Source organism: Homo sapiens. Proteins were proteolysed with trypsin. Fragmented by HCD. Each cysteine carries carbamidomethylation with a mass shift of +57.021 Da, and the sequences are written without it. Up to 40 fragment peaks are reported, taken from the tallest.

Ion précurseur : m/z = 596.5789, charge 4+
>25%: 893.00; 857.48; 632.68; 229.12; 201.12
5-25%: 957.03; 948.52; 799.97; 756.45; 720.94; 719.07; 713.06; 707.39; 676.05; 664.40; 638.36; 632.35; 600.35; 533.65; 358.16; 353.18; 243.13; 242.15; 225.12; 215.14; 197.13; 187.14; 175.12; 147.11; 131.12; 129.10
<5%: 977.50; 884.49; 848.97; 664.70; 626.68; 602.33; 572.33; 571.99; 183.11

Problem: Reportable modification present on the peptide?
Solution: None to report.

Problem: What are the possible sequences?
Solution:
- DLELQADSAIKGREEAIKQLR 0.99

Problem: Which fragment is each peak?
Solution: 175.12 [y1], 201.12 [a2], 215.14 [internal LE-CO], 225.12 [internal LE-H2O], 229.12 [b2], 242.15 [internal LQ], 243.13 [internal LE], 358.16 [b3], 533.65 [y14+++], 571.99 [y15+++], 572.33 [y15+++ M+1], 600.35 [y10++], 638.36 [y17+++], 664.40 [y11++], 676.05 [y18+++], 719.07 [y19+++], 720.94 [y12++], 756.45 [y13++], 799.97 [y14++], 848.97 [y15-NH3++], 857.48 [y15++], 884.49 [y16-NH3++], 893.00 [y16++], 948.52 [y17-NH3++], 957.03 [y17++]

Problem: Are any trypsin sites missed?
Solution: n = 3; after K11, R13 and K18.